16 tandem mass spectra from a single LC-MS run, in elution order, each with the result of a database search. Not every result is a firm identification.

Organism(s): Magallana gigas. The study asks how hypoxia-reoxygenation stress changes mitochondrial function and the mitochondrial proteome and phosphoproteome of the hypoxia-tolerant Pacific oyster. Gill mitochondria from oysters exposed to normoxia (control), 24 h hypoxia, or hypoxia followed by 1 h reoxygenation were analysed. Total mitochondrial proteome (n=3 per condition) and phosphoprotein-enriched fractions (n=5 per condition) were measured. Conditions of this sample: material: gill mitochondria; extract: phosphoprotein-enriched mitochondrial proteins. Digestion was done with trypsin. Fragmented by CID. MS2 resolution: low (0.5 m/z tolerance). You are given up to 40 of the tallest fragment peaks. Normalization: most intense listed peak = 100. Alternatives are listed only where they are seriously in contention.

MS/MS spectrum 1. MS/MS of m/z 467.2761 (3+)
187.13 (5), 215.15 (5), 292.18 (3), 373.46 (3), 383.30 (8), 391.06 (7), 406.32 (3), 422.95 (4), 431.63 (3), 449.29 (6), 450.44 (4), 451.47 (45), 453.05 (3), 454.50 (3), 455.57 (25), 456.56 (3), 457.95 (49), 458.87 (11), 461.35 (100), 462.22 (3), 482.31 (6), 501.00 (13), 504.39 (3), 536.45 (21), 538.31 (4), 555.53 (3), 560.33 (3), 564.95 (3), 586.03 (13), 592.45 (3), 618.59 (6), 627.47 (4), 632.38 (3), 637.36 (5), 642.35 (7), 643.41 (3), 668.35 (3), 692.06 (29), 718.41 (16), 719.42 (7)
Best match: QTVAVGVIKEVEK
Est. probability: 0.99
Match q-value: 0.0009
Peak annotations:
m/z 632.38: y5
m/z 373.46: y6²⁺
m/z 422.95: y7²⁺
m/z 451.47: y8²⁺
m/z 501.00: y9²⁺
m/z 536.45: y10²⁺
m/z 586.03: y11²⁺
m/z 461.35: p-H2O³⁺

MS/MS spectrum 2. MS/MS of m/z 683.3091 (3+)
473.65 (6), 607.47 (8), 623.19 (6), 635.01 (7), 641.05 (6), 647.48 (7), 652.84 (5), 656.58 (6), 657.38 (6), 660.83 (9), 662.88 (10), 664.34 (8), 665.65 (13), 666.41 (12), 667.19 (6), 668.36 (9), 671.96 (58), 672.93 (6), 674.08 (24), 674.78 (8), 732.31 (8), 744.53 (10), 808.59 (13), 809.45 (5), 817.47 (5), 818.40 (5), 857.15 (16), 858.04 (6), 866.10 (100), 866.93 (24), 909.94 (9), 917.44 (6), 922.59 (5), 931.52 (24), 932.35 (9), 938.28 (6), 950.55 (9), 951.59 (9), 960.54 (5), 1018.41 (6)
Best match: WMDQNQLADKEEFEHK
Est. probability: 0.99
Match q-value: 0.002
Peak annotations:
m/z 744.53: y12²⁺
m/z 808.59: y13²⁺
m/z 866.10: y14²⁺
m/z 931.52: y15²⁺
m/z 951.59: b15²⁺
m/z 857.15: y14-H2O²⁺

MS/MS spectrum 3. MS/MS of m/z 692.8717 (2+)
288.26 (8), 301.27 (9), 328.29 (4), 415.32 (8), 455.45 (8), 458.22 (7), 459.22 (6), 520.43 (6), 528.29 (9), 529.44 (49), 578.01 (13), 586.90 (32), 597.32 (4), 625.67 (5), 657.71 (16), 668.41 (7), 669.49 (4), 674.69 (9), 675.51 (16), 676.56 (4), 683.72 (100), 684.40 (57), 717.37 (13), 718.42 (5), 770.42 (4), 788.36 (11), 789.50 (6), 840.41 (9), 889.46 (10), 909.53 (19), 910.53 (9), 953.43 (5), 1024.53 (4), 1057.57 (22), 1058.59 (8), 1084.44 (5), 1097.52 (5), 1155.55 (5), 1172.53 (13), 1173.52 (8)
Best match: VIDPATATNVDLR
Est. probability: 0.99
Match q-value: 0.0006
Peak annotations:
m/z 288.26: y2
m/z 717.37: y6
m/z 788.36: y7
m/z 889.46: y8
m/z 1057.57: y10
m/z 529.44: y10²⁺
m/z 1172.53: y11
m/z 586.90: y11²⁺
m/z 328.29: b3
m/z 597.32: b6
m/z 668.41: b7
m/z 1097.52: b11
m/z 770.42: y7-H2O
m/z 1155.55: y11-NH3
m/z 578.01: y11-H2O²⁺
m/z 683.72: p-H2O²⁺
m/z 669.49: b7 M+1
m/z 718.42: y6 M+1
m/z 789.50: y7 M+1
m/z 1058.59: y10 M+1
m/z 1173.52: y11 M+1

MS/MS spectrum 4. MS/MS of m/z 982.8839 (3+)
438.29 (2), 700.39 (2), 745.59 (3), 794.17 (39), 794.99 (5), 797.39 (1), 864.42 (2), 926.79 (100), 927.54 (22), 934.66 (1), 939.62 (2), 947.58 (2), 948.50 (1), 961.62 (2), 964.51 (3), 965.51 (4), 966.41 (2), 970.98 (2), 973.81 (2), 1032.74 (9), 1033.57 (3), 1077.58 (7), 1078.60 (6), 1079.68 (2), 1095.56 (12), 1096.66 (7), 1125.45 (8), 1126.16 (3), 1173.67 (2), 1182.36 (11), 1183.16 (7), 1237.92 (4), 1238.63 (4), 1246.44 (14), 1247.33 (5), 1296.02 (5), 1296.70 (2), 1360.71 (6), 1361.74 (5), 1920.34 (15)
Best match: GSIVVQNGQVLPPAPPPKLDAAPAAAAAPTK
Est. probability: 0.90
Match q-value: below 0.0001
Peak annotations:
m/z 700.39: y8
m/z 797.39: y9
m/z 939.62: y11
m/z 745.59: y16²⁺
m/z 794.17: y17²⁺
m/z 926.79: y20²⁺
m/z 1032.74: y22²⁺
m/z 1125.45: y24²⁺
m/z 1182.36: y25²⁺
m/z 1246.44: y26²⁺
m/z 1296.02: y27²⁺
m/z 864.42: y27³⁺
m/z 1095.56: b11
m/z 1360.71: b14
m/z 964.51: b10-H2O
m/z 965.51: b10-NH3
m/z 1077.58: b11-H2O
m/z 966.41: b10-NH3 M+1
m/z 1361.74: b14 M+1

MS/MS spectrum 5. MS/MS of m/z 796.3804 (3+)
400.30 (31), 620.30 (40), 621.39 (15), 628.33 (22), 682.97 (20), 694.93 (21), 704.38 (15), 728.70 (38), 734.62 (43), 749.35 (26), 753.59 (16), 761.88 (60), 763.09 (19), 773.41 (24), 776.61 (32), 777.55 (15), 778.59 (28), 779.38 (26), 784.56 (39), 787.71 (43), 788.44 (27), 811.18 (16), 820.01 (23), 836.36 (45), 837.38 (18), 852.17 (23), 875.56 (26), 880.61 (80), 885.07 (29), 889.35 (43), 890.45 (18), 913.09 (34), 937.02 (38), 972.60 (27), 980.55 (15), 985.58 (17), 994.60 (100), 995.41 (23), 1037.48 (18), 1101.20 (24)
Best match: SVQEALGSC[+57.0215]LTNKYSEGYPGAR
Est. probability: 0.99
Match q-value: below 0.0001
Peak annotations:
m/z 400.30: y4
m/z 620.30: y6
m/z 749.35: y7
m/z 836.36: y8
m/z 728.70: y13²⁺
m/z 852.17: y15²⁺
m/z 880.61: y16²⁺
m/z 937.02: y17²⁺
m/z 972.60: y18²⁺
m/z 1037.48: y19²⁺
m/z 1101.20: y20²⁺
m/z 734.62: y20³⁺
m/z 628.33: b6
m/z 694.93: b13²⁺
m/z 776.61: b14²⁺
m/z 820.01: b15²⁺
m/z 913.09: b17²⁺
m/z 994.60: b18²⁺
m/z 875.56: b16-H2O²⁺
m/z 985.58: b18-H2O²⁺
m/z 837.38: y8 M+1

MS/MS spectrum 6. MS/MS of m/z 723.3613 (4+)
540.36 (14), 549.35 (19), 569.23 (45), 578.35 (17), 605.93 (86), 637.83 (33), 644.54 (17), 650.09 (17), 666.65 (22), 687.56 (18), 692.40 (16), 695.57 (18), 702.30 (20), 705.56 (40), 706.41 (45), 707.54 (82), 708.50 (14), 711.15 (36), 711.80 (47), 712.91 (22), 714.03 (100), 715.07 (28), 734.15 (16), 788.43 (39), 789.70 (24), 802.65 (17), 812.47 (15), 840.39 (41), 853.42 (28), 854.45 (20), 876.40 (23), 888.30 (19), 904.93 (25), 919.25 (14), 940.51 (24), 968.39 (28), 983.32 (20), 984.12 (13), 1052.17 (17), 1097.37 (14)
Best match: DLDLDM[+15.9949]NKVNIHGGAVSIGHPIGMSGAR
Est. probability: 0.90
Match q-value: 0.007
Peak annotations:
m/z 578.35: y6
m/z 788.43: y8
m/z 705.56: y15²⁺
m/z 802.65: y17²⁺
m/z 888.30: y26³⁺
m/z 644.54: b11²⁺
m/z 1052.17: b20²⁺
m/z 734.15: y16²⁺ or b21³⁺

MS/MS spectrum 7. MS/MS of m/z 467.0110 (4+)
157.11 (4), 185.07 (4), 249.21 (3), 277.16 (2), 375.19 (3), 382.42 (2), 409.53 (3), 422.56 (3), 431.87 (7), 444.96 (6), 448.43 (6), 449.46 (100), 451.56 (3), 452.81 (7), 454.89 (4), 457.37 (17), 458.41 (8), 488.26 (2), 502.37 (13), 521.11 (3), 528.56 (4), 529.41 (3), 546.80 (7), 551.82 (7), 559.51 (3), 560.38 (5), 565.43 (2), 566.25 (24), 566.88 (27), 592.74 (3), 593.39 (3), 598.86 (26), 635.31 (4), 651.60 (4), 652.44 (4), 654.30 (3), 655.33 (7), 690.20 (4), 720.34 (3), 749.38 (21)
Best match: APIRPDIVVFVHSQMR
Est. probability: 0.90
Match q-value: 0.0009
Peak annotations:
m/z 521.11: y4
m/z 502.37: y8²⁺
m/z 551.82: y9²⁺
m/z 598.86: y15³⁺
m/z 431.87: b8²⁺
m/z 157.11: y1-H2O

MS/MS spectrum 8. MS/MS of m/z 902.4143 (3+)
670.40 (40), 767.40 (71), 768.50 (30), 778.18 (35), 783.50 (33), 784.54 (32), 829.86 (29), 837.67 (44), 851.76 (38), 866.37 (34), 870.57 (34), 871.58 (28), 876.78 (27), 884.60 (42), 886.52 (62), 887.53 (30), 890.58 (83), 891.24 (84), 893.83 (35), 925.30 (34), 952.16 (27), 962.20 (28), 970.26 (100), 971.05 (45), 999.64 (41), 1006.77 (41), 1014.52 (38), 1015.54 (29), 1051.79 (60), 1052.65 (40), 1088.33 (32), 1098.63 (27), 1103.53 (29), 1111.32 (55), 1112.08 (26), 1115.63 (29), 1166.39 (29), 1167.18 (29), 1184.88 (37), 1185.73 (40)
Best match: GVAFTQYPQYSC[+57.0215]STTGSSINAFYR
Est. probability: 0.90
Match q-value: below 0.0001
Peak annotations:
m/z 670.40: y5
m/z 783.50: y6
m/z 870.57: y7
m/z 1014.52: y9
m/z 1115.63: y10
m/z 970.26: y17²⁺
m/z 1051.79: y18²⁺
m/z 1166.39: y20²⁺
m/z 767.40: b7
m/z 962.20: b18²⁺
m/z 1111.32: b21²⁺
m/z 1184.88: b22²⁺
m/z 1098.63: y10-NH3
m/z 768.50: b7 M+1
m/z 1015.54: y9 M+1

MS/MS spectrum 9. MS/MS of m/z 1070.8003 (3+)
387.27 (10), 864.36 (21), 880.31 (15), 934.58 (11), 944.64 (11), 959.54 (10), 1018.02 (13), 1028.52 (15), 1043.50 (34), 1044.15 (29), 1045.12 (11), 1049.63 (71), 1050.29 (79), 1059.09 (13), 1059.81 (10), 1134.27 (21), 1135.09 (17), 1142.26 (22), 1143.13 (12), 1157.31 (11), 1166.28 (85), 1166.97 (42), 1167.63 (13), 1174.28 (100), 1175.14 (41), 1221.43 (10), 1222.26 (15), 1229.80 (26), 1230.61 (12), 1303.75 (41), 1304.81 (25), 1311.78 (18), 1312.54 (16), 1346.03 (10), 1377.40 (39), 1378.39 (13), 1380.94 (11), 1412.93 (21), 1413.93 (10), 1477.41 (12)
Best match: C[+57.0215]PEAM[+15.9949]FQPSFLGMESSGIHETSYNSIM[+15.9949]K
Est. probability: 0.40
Alternatives: C[+57.0215]PEAM[+15.9949]FQPSFLGM[+15.9949]ESSGIHETSYNSIMK, probability 0.35; C[+57.0215]PEAMFQPSFLGM[+15.9949]ESSGIHETSYNSIM[+15.9949]K, probability 0.15
Same sequence; the site is what is uncertain.
Peak annotations (best match):
m/z 959.54: y8
m/z 1166.28: y21²⁺
m/z 1303.75: y23²⁺
m/z 1377.40: y24²⁺
m/z 1412.93: y25²⁺
m/z 1477.41: y26²⁺
m/z 387.27: b3
m/z 880.31: b7

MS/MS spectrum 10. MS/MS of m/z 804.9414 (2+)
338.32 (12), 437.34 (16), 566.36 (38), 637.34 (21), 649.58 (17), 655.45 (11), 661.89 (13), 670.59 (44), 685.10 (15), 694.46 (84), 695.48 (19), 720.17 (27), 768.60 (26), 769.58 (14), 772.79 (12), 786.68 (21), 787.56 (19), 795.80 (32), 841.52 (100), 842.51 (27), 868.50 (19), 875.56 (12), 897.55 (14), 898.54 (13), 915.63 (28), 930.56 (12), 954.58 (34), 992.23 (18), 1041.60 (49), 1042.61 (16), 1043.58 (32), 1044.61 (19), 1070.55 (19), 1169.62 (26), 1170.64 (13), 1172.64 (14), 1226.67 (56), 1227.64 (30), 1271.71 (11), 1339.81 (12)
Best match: VAVIGQSLFGAEVYR
Est. probability: 0.99
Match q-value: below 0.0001
Peak annotations:
m/z 338.32: y2
m/z 437.34: y3
m/z 566.36: y4
m/z 637.34: y5
m/z 694.46: y6
m/z 841.52: y7
m/z 954.58: y8
m/z 1041.60: y9
m/z 1169.62: y10
m/z 1226.67: y11
m/z 1339.81: y12
m/z 670.59: y12²⁺
m/z 720.17: y13²⁺
m/z 655.45: b7
m/z 768.60: b8
m/z 915.63: b9
m/z 1043.58: b11
m/z 1172.64: b12
m/z 1271.71: b13
m/z 897.55: b9-H2O
m/z 795.80: p-H2O²⁺
m/z 695.48: y6 M+1
m/z 769.58: b8 M+1
m/z 842.51: y7 M+1
m/z 1042.61: y9 M+1
m/z 1044.61: b11 M+1
m/z 1170.64: y10 M+1
m/z 1227.64: y11 M+1

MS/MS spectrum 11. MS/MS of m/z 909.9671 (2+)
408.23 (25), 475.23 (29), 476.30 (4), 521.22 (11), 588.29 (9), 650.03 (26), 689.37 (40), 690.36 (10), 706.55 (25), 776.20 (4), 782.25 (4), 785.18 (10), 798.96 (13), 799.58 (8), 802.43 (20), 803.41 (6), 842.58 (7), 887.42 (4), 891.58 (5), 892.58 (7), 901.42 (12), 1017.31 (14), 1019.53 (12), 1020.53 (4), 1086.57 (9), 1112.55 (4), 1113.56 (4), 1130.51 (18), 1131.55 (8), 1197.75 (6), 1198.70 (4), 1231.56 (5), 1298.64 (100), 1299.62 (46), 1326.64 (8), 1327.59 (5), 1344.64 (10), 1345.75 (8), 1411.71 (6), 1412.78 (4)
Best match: SYELPDGRVITIGNER
Est. probability: 0.90
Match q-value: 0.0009
Peak annotations:
m/z 588.29: y5
m/z 689.37: y6
m/z 802.43: y7
m/z 901.42: y8
m/z 1326.64: y12
m/z 785.18: y14²⁺
m/z 1017.31: b9
m/z 1130.51: b10
m/z 1231.56: b11
m/z 1344.64: b12
m/z 1112.55: b10-H2O
m/z 475.23: y4 or b4-H2O
m/z 690.36: y6 M+1
m/z 803.41: y7 M+1
m/z 1131.55: b10 M+1
m/z 1345.75: b12 M+1

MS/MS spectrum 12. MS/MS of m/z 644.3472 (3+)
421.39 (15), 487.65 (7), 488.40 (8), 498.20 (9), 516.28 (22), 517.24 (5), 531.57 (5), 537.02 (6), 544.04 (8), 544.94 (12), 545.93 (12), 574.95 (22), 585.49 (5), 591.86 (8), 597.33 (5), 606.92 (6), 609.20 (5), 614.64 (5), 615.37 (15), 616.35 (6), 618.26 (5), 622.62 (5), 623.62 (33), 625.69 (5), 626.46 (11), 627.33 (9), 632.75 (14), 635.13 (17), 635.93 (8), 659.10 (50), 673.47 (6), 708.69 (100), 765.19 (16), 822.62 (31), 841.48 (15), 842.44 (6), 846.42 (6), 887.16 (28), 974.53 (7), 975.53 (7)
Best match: GTEDIVAPHGIPLDLLDR
Est. probability: 0.99
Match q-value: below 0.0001
Peak annotations:
m/z 841.48: y7
m/z 421.39: y7²⁺
m/z 574.95: y10²⁺
m/z 623.62: y11²⁺
m/z 659.10: y12²⁺
m/z 822.62: y15²⁺
m/z 887.16: y16²⁺
m/z 591.86: y16³⁺
m/z 615.37: b6
m/z 597.33: b6-H2O
m/z 498.20: b5-H2O or y4-H2O
m/z 516.28: y4 or b5
m/z 708.69: y13²⁺ or b14²⁺
m/z 765.19: y14²⁺ or b15²⁺
m/z 616.35: b6 M+1
m/z 842.44: y7 M+1

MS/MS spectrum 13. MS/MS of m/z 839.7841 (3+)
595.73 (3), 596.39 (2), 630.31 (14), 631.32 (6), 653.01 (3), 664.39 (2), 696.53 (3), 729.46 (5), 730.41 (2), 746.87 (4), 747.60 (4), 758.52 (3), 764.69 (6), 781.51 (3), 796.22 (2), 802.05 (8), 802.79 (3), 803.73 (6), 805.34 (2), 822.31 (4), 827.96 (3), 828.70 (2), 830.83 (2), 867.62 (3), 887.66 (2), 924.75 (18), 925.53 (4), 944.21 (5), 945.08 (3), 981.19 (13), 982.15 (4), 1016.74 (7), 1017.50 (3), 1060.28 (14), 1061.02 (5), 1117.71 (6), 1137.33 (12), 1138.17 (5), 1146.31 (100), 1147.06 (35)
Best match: LIGDSALNQLTSNPTNTIFDVKR
Est. probability: 0.99
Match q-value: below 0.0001
Peak annotations:
m/z 653.01: y11²⁺
m/z 696.53: y12²⁺
m/z 746.87: y13²⁺
m/z 867.62: y15²⁺
m/z 924.75: y16²⁺
m/z 981.19: y17²⁺
m/z 1016.74: y18²⁺
m/z 1060.28: y19²⁺
m/z 1117.71: y20²⁺
m/z 1146.31: y21²⁺
m/z 1137.33: y21-H2O²⁺

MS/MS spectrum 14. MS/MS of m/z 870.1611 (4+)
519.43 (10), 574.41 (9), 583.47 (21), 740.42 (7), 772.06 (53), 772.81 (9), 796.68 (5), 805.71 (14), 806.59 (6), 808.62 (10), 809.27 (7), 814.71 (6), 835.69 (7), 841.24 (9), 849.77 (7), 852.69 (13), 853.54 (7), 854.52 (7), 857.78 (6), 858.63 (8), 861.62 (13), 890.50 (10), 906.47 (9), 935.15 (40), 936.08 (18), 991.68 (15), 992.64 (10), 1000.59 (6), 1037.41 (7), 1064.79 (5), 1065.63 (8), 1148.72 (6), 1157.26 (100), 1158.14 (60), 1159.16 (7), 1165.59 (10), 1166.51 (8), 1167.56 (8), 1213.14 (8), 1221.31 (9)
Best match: FRC[+57.0215]PESLFQPSFLGMESAGIHETTYNSIMK
Est. probability: 0.90
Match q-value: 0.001
Peak annotations:
m/z 906.47: y16²⁺
m/z 935.15: y17²⁺
m/z 991.68: y18²⁺
m/z 1157.26: y21²⁺
m/z 772.06: y21³⁺
m/z 1221.31: y22²⁺
m/z 890.50: b7
m/z 1037.41: b8
m/z 519.43: b8²⁺
m/z 1165.59: b9
m/z 583.47: b9²⁺
m/z 805.71: b13²⁺
m/z 574.41: y5-H2O or b9-H2O²⁺
m/z 841.24: y15²⁺ or b22³⁺
m/z 1166.51: b9 M+1

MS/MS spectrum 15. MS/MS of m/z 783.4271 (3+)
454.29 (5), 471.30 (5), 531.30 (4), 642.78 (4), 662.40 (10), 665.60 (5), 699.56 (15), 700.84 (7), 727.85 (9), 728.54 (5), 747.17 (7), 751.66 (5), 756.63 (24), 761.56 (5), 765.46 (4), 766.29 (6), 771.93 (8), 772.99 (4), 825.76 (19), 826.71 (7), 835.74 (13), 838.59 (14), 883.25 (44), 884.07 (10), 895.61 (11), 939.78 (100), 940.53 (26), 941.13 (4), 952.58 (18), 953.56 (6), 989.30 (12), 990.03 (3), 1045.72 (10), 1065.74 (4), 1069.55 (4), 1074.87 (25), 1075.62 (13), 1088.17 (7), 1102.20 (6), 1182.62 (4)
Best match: SLGNVIDPLDVISGITLEDLHK
Est. probability: 0.90
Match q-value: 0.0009
Peak annotations:
m/z 825.76: y15²⁺
m/z 883.25: y16²⁺
m/z 939.78: y17²⁺
m/z 989.30: y18²⁺
m/z 1074.87: y20²⁺
m/z 471.30: b5
m/z 699.56: b7
m/z 662.40: b13²⁺
m/z 454.29: b5-NH3

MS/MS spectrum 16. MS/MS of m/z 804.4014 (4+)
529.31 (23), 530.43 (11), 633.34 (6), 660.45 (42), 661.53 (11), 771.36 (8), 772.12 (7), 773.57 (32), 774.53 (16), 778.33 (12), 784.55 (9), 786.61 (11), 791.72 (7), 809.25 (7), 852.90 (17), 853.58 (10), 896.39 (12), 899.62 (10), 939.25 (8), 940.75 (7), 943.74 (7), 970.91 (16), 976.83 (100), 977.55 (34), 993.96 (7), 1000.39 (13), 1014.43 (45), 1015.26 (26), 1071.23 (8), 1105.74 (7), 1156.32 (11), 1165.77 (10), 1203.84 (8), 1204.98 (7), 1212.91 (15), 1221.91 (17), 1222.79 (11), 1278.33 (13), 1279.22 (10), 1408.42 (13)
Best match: AFDDAIAELDTLNEESYKDSTLIMQLLR
Est. probability: 0.90
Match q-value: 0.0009
Peak annotations:
m/z 529.31: y4
m/z 660.45: y5
m/z 773.57: y6
m/z 784.55: y13²⁺
m/z 970.91: y16²⁺
m/z 899.62: y23³⁺
m/z 633.34: b6
m/z 1071.23: b19²⁺
m/z 1221.91: b22²⁺
m/z 1278.33: b23²⁺
m/z 940.75: b17-H2O²⁺
m/z 1105.74: b20-H2O²⁺
m/z 1156.32: b21-H2O²⁺
m/z 661.53: y5 M+1
m/z 774.53: y6 M+1